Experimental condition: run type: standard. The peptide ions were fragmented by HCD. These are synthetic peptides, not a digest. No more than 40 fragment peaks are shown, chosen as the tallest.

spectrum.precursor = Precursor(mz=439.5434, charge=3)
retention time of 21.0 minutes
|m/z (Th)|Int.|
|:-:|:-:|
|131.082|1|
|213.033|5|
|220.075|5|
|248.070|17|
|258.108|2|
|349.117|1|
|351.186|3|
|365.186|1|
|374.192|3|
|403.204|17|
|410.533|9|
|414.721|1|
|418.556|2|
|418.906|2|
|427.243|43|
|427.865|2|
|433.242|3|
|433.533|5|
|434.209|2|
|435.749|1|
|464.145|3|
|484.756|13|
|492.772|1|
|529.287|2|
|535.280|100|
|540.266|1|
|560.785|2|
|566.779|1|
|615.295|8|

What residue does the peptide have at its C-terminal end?
It is arginine (R).

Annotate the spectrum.
529.287 (y4), 427.243 (y7^2 +PAR), 484.756 (y8^2 +D), 535.280 (y9^2 +T), 615.295 (y10^2 +C(+57.02)), 410.533 (y10^3), 248.070 (b2 +SC(+57.02)), 349.117 (b3 +T), 464.145 (b4 +D), 220.075 (a2)

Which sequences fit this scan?
SC(+57.02)TDPARPAWR, almost certain, 99%